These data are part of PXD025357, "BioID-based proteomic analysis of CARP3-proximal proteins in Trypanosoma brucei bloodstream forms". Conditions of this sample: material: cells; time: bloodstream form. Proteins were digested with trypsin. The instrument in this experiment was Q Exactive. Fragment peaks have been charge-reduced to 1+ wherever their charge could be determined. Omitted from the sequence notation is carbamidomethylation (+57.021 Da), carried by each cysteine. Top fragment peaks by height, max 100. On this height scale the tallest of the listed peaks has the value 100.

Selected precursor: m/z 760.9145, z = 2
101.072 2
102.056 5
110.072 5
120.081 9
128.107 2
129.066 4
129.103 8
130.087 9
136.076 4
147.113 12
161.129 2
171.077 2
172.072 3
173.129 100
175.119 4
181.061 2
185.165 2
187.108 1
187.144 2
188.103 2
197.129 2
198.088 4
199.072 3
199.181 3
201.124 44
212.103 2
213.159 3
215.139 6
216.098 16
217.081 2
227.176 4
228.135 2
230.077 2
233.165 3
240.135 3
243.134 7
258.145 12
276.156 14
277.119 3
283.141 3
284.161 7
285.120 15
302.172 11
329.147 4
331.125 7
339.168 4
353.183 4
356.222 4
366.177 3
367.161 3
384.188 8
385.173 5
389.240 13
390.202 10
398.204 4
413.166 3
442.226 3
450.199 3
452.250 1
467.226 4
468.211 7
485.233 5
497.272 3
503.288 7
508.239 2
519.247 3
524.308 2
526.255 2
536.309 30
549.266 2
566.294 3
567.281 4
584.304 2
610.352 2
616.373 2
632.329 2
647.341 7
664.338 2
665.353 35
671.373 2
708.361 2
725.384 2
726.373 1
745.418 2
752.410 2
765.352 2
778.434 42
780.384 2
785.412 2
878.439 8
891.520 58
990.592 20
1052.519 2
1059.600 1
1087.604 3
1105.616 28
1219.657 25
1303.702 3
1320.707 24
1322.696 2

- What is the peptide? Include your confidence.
  * SLTNS[Formyl]VLIEFLEK (good)

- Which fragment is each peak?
  102.056 imm(E), 120.081 imm(F), 129.103 y1-18, 130.087 y1-17, 147.113 y1, 173.129 a2, 185.165 internal-VL-28, 187.144 internal-LT-28, 188.103 internal-TN-28, 197.129 internal-LT-18, 198.088 internal-TN-18, 199.181 internal-LI-28, 201.124 b2, 213.159 internal-VL, 215.139 internal-LT, 216.098 internal-TN, 227.176 internal-LI, 230.077 internal-NS[Formyl], 243.134 internal-IE, 258.145 y2-18, 276.156 y2, 277.119 internal-EF, 284.161 b3-18, 302.172 b3, 329.147 internal-NS[Formyl]V, 331.125 internal-TNS[Formyl], 356.222 internal-LIE, 389.240 y3, 390.202 internal-IEF, 398.204 b4-18, 503.288 internal-LIEF, 519.247 internal-EFLE, 536.309 y4, 647.341 y5-18, 665.353 y5, 725.384 b7-18, 726.373 b7-17, 752.410 precursor-17^2, 778.434 y6, 891.520 y7, 990.592 y8, 1087.604 y9-18, 1105.616 y9, 1219.657 y10, 1320.707 y11

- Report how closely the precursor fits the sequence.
  Error +0.7 ppm vs. calculated m/z 760.9140.

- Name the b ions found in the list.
  b2 and b3.

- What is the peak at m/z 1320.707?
  m/z 1320.707 is y11: the last 11 residues (TNSVLIEFLEK), charge 1+.